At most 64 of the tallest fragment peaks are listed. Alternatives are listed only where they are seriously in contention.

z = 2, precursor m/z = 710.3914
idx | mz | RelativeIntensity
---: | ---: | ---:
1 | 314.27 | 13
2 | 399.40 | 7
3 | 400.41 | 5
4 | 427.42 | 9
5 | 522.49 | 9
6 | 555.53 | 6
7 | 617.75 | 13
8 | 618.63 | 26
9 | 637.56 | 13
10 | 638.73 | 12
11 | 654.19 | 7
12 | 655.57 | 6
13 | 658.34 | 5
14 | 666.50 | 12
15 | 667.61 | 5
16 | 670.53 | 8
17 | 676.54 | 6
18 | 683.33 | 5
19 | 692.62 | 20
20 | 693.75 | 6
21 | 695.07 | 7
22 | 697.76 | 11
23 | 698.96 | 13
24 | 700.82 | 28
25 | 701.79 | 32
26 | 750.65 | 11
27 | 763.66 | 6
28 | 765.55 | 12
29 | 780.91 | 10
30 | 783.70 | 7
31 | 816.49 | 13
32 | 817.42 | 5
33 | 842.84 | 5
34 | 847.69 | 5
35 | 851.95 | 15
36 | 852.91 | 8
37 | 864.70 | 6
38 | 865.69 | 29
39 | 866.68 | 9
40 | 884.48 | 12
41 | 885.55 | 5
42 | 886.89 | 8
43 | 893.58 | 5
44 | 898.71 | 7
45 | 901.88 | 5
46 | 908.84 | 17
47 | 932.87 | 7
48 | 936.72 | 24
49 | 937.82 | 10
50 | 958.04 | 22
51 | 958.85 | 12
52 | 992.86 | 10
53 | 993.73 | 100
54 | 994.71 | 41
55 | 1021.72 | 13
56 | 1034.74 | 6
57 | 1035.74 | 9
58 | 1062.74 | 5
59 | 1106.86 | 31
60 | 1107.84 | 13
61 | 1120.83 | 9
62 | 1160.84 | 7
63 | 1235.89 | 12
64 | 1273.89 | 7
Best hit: IAEIGADLDYVLK
Estimated probability: 99%
Elemental formula: C65H106N14O21
Calculated monoisotopic mass: 1418.7657 Da
Mass error: +1.8 ppm
Intensity explained: 55%
Bonds covered: 11 of 12
Precursor neutral mass: 1418.768 Da
Residues the ladder does not order: Y10-V11
Peaks accounted for: 522.49 (y4) | 637.56 (y5 +D) | 750.65 (y6 +L) | 865.69 (y7 +D) | 936.72 (y8 +A) | 993.73 (y9 +G) | 1106.86 (y10 +I) | 1235.89 (y11 +E) | 618.63 (y11^2) | 654.19 (y12^2 +A) | 314.27 (b3 +IAE) | 427.42 (b4 +I) | 555.53 (b6 +GA) | 670.53 (b7 +D) | 783.70 (b8 +L) | 898.71 (b9 +D) | 1160.84 (b11 +YV) | 1273.89 (b12 +L) | 847.69 (y7-H2O) | 765.55 (b8-H2O) | 399.40 (a4) | 701.79 (p-H2O^2) | 866.68 (y7 M+1) | 937.82 (y8 M+1) | 994.71 (y9 M+1) | 1107.84 (y10 M+1)

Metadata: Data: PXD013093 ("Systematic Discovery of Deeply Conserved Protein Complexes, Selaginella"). The specimen is from Selaginella moellendorffii. Experimental condition: run type: fraction series; material: green tissue; extract: native protein extract, size exclusion chromatography; fraction: SEC fraction 20. Peptides were produced with trypsin as the protease. Measurements were performed with Orbitrap Fusion Lumos as the instrument. Low-resolution MS/MS; allow 0.5 m/z on fragment masses.